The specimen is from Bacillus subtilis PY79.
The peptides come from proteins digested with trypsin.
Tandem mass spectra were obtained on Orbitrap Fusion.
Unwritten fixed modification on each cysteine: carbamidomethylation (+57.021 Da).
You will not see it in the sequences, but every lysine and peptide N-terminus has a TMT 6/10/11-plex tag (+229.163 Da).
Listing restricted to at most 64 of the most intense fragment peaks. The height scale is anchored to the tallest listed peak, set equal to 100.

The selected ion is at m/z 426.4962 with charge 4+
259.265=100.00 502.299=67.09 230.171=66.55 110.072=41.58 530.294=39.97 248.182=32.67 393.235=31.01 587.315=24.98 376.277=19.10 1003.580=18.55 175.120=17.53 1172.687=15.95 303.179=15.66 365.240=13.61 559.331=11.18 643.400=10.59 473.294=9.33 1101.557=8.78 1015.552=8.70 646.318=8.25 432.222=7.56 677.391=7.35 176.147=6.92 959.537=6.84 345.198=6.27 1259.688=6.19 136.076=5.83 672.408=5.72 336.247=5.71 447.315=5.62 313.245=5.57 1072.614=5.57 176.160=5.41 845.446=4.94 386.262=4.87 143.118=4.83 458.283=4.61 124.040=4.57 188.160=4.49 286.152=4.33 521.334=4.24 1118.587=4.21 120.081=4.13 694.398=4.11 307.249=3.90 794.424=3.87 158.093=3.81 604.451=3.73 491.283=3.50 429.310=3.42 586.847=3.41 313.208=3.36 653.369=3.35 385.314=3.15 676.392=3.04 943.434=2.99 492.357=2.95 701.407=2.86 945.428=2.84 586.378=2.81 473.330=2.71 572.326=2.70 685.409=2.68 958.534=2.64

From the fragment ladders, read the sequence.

Charge 4+ and m/z 426.4962 put the neutral mass of the precursor at 1701.956 Da.

y ions, from the C-terminus, starting at water plus a proton (19.018):
y1 175.120: +156.102 = R
y2 303.179: +128.059 = Q
y3 432.222: +129.043 = E
y5 646.318: +214.096 = tentatively D + V, order unknown
y6 1003.580: +357.262 = K(+229.16)
Taking the last y ion from MH+ leaves 699.38 = a stretch of undetermined residues

b ions, from the N-terminus, starting at a proton (1.007):
b1 393.235: +392.228 = Y with the terminal +229.16
b2 530.294: +137.059 = H
b3 587.315: +57.021 = G
b? 1172.687: +585.372 = a stretch of undetermined residues

Given the precursor mass, the b ion at 587.315 and the y ion at 1003.580 break bonds that are 113.08 apart: L/I
Given the precursor mass, the b ion at 1172.687 and the y ion at 646.318 break bonds that are 115.03 apart: D
Given the precursor mass, the b ion at 1172.687 and the y ion at 432.222 break bonds that are 99.06 apart: V

The matching peptide is YHGLKDVEQR; 1701.957 Da is its calculated mass. The masses do not tell L from I, so that choice is not read from the ladders.

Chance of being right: 99%
Assigned peaks:
y1	175.12
y2	303.18
y3	432.22
y5	646.32
y6	1003.58
b1	393.24
b2	530.29
b3	587.32
b6	1172.69
b6²⁺	586.85
y1-NH3	158.09
y2-NH3	286.15
a1	365.24
internal KD	473.29
internal LKD	586.38
internal GLKD	643.40
internal KDVE	701.41
H immonium	110.07
Y immonium	136.08
whole tag	230.17